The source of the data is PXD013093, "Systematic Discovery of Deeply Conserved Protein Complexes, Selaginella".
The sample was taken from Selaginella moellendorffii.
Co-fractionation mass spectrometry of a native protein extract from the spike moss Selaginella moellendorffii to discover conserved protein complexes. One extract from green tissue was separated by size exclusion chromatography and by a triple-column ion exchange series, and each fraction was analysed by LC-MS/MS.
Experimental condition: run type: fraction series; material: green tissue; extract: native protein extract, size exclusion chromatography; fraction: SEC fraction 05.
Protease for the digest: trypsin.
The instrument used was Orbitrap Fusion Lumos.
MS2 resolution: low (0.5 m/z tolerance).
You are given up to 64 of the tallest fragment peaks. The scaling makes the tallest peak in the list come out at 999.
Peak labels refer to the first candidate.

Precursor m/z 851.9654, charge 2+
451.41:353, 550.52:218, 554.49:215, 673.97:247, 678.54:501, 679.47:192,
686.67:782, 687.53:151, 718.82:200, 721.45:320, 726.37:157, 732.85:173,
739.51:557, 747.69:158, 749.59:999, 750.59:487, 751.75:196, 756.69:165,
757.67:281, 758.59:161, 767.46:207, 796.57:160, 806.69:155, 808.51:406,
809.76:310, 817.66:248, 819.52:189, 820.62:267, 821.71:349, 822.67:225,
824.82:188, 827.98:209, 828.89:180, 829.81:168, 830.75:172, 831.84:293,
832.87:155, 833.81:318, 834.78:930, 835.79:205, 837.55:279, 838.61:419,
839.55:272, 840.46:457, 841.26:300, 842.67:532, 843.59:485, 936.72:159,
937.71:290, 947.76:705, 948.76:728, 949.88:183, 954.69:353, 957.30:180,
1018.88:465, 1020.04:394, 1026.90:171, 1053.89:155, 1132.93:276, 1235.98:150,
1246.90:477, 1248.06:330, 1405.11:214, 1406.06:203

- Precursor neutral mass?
  Multiplying (m/z − 1.00728) by 2 gives a neutral mass of 1701.916 Da.

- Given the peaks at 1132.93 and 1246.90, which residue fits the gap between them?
  That is a gap of 113.97, so it matches asparagine (N) (residue mass 114.04).

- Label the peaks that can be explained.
  y3 +LYR: 451.41
y4 +V: 550.52
y5 +Q: 678.54
y6 +A: 749.59
y8 +VV: 947.76
y9 +A: 1018.88
y10 +N: 1132.93
y11 +N: 1246.90
b10: 954.69
y7-H2O: 830.75
b6-NH3: 554.49
b8-NH3: 739.51
b9-H2O: 837.55
b9-NH3: 838.61
b10-H2O: 936.72
b10-NH3: 937.71
y5 iso1: 679.47
y6 iso1: 750.59
b9-NH3 iso1: 839.55
y11 iso1: 1248.06

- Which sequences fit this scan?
  LGQSANNAVVAQVLYR, very strong